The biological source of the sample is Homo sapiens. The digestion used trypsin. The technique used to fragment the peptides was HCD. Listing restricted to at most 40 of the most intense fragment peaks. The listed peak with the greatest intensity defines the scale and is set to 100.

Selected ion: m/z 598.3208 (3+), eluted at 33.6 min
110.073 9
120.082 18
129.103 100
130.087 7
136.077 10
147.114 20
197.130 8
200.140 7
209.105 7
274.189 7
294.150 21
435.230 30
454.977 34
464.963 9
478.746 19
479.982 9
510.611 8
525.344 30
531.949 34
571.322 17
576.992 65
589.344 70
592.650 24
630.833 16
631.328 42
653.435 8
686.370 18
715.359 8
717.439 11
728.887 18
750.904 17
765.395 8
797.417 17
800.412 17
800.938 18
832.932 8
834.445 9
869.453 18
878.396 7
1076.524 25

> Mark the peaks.
y1 +K at 147.11, y2 +M[Oxidation] at 294.15, y5 +PVV at 589.34, y6 +K at 717.44, y12²⁺ at 728.89, y13²⁺ +H at 797.42, y13³⁺ at 531.95, y14²⁺ +A at 832.93, b2 +KA at 200.14, b6 at 686.37, b7 +N at 800.41, b9 +FE at 1076.52, y1-H2O at 129.10, y1-NH3 at 130.09, y5-CH4SO at 525.34, y14-CH4SO²⁺ at 800.94, prec-CH4SO³⁺ at 576.99, prec-NH3³⁺ at 592.65, imm H at 110.07, imm F at 120.08, imm Y at 136.08

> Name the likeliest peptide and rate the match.
1. KAHSVYNFEKPVVM[Oxidation]K 99%